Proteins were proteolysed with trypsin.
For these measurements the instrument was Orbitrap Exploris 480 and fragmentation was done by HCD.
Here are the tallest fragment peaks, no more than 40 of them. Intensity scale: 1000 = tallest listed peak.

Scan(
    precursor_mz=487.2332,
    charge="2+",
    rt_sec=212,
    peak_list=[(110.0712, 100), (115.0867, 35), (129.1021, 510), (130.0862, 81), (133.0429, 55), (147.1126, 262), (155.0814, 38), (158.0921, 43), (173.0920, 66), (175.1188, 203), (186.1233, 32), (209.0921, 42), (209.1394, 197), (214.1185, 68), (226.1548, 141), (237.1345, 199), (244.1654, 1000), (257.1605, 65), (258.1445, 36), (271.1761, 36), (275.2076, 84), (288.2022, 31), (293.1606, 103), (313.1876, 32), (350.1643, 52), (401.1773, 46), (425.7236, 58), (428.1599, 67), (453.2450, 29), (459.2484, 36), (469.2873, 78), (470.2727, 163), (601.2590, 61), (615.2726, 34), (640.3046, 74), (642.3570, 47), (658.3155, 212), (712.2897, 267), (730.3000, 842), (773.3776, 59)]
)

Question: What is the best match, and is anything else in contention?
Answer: EAEERDPK
P(correct): 98%

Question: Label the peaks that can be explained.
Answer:
y1: 147.1126
y2: 244.1654
y6: 773.3776
b5: 615.2726
b6: 730.3000
y1-H2O: 129.1021
y1-NH3: 130.0862
y2-H2O: 226.1548
b6-H2O: 712.2897
a2: 173.0920
int. ERD: 401.1773

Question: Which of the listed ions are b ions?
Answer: b5 and b6.

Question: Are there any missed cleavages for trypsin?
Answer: Yes; the enzyme missed 1, after R5.

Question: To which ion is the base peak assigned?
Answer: That's y2 at m/z 244.1654, in other words the last 2 residues (PK), charge 1+.